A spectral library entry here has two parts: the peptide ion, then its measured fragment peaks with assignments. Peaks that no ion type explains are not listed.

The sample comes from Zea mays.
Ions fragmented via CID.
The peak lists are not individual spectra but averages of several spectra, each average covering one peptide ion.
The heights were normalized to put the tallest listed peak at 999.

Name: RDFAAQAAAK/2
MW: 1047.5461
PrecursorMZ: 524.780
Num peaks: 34
218.145 98 y2
272.130 44 b2
289.182 134 y3
345.165 149 b6++
360.217 111 y4
380.684 209 b7++
402.171 23 b3-NH3
416.202 54 b8++
419.197 67 b3
462.237 66 a4
473.206 42 b4-NH3
488.277 50 y5
490.233 344 b4
515.767 48 prec-H2O++
516.259 177 prec-NH3++
533.275 173 a5
544.243 57 b5-NH3
559.312 48 y6
561.269 687 b5
630.349 41 y7
661.331 239 a6
672.299 116 b6-NH3
689.326 999 b6
732.367 491 a7
743.337 136 b7-NH3
760.362 899 b7
777.411 77 y8
803.405 626 a8
814.374 134 b8-NH3
831.399 900 b8
874.440 506 a9
885.408 49 b9-NH3
892.439 70 y9
902.435 600 b9
Assignment confidence: 99%

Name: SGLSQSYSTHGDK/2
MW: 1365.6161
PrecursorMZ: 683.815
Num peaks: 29
258.140 103 b3
319.155 84 y3
327.162 91 b4-H2O
345.167 80 b4
456.216 226 y4
473.228 120 b5
511.725 130 y9++
542.255 68 b6-H2O
543.230 62 b6-NH3
546.233 66 y10-H2O++
555.238 249 y10++
555.740 273 y10++ 13C
557.263 107 y5
560.261 106 b6
611.780 142 y11++
640.284 295 y12++
644.290 348 y6
674.800 374 prec-H2O++
675.292 215 prec-NH3++
705.319 59 b7-H2O
807.351 526 y7
876.371 106 y8-H2O
894.383 999 y8
1005.404 169 y9-NH3
1022.442 483 y9
1048.456 109 b10
1091.465 61 y10-H2O
1109.473 526 y10
1220.513 52 b12
Assignment confidence: 99%

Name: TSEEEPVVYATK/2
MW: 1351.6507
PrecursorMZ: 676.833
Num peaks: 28
259.090 33 internal EE
300.114 114 b3-H2O
319.191 42 y3
388.130 48 internal EEE
389.225 65 y7++
429.156 72 b4-H2O
447.165 138 b4
475.160 43 internal SEEE
482.254 234 y4
530.296 44 internal PVVYA
548.211 63 a5
558.201 95 b5-H2O
559.196 47 b5-H2O 13C
576.206 149 b5
581.320 138 y5
582.785 52 y10++
626.303 41 y11++
631.334 36 internal PVVYAT
667.814 117 prec-H2O++
680.387 54 y6
772.329 35 b7
777.439 999 y7
871.391 52 b8
888.475 55 y8-H2O
906.482 273 y8
1017.517 56 y9-H2O
1035.521 326 y9
1164.561 158 y10
Assignment confidence: 99%

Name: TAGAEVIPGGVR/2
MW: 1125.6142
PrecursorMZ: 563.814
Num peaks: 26
230.109 74 b3
258.103 40 internal GAE
273.150 41 a4
301.145 66 b4
329.141 33 internal AGAE
357.171 80 internal GAEV
388.224 39 y4
402.192 41 a5
412.177 90 b5-H2O
430.186 168 b5
468.249 74 y5-NH3
485.275 999 y5
501.261 45 a6
511.243 95 b6-H2O
529.253 195 b6
554.801 58 prec-H2O++
598.358 642 y6
614.341 33 a7
642.336 64 b7
697.424 664 y7
808.454 51 y8-H2O
826.466 605 y8
897.503 165 y9
936.513 28 y10-H2O
954.523 665 y10
1025.561 34 y11
Assignment confidence: 99%